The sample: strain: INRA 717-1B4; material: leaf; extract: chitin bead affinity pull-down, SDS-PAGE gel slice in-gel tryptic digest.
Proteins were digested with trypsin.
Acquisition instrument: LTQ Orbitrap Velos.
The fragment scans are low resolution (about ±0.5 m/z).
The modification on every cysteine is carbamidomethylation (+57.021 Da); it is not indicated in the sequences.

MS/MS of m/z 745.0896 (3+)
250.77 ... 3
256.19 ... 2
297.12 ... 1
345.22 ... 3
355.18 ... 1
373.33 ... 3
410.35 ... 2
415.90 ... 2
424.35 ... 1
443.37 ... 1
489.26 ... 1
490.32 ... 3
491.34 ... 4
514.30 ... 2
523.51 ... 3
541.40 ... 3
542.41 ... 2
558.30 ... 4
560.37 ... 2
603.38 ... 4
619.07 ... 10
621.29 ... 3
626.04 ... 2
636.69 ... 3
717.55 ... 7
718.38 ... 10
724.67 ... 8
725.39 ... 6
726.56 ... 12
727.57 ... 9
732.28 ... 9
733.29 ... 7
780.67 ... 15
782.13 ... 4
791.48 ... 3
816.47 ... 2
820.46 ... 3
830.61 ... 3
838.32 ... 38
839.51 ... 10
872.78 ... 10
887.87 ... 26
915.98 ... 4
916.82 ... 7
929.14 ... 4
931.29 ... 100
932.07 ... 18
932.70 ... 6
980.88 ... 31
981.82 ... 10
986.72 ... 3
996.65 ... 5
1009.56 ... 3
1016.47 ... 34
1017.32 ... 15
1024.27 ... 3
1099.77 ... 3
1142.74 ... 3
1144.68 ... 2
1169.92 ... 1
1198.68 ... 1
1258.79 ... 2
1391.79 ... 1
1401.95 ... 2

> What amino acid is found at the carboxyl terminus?
R (arginine).

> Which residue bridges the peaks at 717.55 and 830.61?
The difference is 113.06, which corresponds to leucine or isoleucine (L/I), residue mass 113.08.

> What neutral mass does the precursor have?
Applying (m/z − 1.00728) × 3 yields 2232.247 Da.

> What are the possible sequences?
TTAVSVDPIIHIGVLNISEVR, secure

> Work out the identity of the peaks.
931.29  y17^2
838.32  y15^2
1016.47  y19^2
980.88  y18^2 or b19^2
887.87  y16^2
780.67  y14^2
619.07  y11^2
872.78  b17^2
732.28  y13^2
717.55  y6
915.98  b18^2
603.38  y5
373.33  b4
1099.77  y10
830.61  y7
986.72  y9
345.22  a4
415.90  y7^2